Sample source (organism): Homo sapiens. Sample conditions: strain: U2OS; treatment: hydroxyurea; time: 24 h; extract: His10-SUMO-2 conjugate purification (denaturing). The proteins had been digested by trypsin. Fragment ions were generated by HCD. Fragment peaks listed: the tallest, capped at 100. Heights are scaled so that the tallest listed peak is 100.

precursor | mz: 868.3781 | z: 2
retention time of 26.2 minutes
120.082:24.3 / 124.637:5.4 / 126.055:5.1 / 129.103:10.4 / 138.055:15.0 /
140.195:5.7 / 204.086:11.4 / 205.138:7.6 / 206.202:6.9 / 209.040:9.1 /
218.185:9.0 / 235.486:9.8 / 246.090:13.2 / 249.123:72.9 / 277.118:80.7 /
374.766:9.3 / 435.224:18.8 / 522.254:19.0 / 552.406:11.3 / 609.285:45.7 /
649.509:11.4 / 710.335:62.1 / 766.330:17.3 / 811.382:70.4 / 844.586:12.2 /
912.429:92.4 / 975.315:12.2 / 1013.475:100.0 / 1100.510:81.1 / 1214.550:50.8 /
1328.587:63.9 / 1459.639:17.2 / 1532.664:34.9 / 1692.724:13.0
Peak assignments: Imm-F at 120.082, y1-H2O at 129.103, int MN at 246.090, a2 at 249.123, b2 at 277.118, y4 at 435.224, y5 at 522.254, y6 at 609.285, y7 at 710.335, y8 at 811.382, y9 at 912.429, y10 at 1013.475, y11 at 1100.510, y12 at 1214.550, y13 at 1328.587, y14 at 1459.639
Top hit: FEMNNSTTTTSSSNSK (confident, 99%)
PTMs: none; Chemical formula: C68H110N20O31S; Theoretical neutral mass: 1734.7367 Da; Error: +2.9 ppm; Protein match: Zinc finger protein 608 (ZNF608, Q9ULD9)